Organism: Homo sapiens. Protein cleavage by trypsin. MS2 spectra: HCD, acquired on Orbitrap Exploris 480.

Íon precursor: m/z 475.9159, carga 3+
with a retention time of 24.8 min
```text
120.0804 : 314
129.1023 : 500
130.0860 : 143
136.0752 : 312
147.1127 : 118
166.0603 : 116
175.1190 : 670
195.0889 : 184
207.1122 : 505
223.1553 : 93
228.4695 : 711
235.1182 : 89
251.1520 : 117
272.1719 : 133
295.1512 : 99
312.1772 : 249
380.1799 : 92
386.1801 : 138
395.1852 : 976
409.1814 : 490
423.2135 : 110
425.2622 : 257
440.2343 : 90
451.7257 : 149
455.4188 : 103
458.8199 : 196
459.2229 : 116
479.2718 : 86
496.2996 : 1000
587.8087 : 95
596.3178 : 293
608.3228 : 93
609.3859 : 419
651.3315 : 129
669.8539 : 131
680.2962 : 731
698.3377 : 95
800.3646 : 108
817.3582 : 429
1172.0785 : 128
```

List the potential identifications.
SFSRSDHLALHR [confident, 99%]

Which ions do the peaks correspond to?
m/z 120.0804: imm F
m/z 175.1190: y1
m/z 207.1122: a2
m/z 223.1553: internal HL-CO
m/z 251.1520: internal HL
m/z 295.1512: y2-NH3
m/z 312.1772: y2
m/z 409.1814: b7 2+
m/z 425.2622: y3
m/z 479.2718: y4-NH3
m/z 496.2996: y4
m/z 587.8087: y10-NH3 2+
m/z 596.3178: y10 2+
m/z 609.3859: y5
m/z 669.8539: y11 2+
m/z 680.2962: b6
m/z 817.3582: b7

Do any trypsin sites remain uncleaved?
missed=1; after R4.

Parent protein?
Krueppel-like factor 3 (KLF3, P57682), residues 328 to 339 (shared; other genes: 1).